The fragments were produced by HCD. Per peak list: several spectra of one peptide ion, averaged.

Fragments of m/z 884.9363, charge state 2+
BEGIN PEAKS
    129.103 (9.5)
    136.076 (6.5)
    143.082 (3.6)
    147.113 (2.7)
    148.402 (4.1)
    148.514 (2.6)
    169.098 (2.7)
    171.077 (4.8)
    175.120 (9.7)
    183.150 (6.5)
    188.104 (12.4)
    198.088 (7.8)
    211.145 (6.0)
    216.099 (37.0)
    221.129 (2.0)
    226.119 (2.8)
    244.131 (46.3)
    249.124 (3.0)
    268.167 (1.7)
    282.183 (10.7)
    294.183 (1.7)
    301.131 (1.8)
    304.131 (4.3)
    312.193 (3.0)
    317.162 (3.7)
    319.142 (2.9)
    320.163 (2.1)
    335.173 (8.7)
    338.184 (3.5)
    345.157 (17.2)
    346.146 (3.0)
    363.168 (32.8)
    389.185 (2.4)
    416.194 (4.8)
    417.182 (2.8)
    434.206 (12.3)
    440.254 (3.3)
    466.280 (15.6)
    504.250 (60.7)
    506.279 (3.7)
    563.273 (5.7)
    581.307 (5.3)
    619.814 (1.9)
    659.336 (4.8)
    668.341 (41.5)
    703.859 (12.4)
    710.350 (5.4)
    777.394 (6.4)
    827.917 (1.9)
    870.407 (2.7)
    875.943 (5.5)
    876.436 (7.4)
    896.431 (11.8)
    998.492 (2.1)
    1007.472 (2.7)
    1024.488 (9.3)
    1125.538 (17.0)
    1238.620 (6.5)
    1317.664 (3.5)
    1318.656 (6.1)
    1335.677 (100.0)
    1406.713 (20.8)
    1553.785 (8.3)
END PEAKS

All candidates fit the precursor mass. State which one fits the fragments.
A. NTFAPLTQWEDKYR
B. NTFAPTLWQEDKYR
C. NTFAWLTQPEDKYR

Answer: A
Ion matches (b and y): 21 for A, 18 for B and 15 for C.

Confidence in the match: almost certain
Assigned peaks: 136.076 -> imm. Y | 169.098 -> int AP | 175.120 -> y1 | 183.150 -> int PL-28 | 188.104 -> a2 | 198.088 -> b2-18 | 211.145 -> int PL | 216.099 -> b2 | 221.129 -> int TF-28 | 244.131 -> int DK | 249.124 -> int TF | 282.183 -> int APL | 294.183 -> int PLT-18 | 312.193 -> int PLT | 320.163 -> int TFA | 335.173 -> a3 | 338.184 -> y2 | 345.157 -> b3-18 | 363.168 -> b3 | 416.194 -> b4-18 | 417.182 -> b4-17 | 434.206 -> b4 | 440.254 -> int PLTQ | 466.280 -> y3 | 563.273 -> y8^2 | 581.307 -> y4 | 619.814 -> y9^2 | 659.336 -> y10-18^2 | 668.341 -> y10^2 | 703.859 -> y11^2 | 710.350 -> y5 | 777.394 -> y12^2 | 827.917 -> y13^2 | 875.943 -> parent-18^2 | 876.436 -> parent-18^2 13C | 896.431 -> y6 | 1007.472 -> y7-17 | 1024.488 -> y7 | 1125.538 -> y8 | 1238.620 -> y9 | 1317.664 -> y10-18 | 1318.656 -> y10-17 | 1335.677 -> y10 | 1406.713 -> y11 | 1553.785 -> y12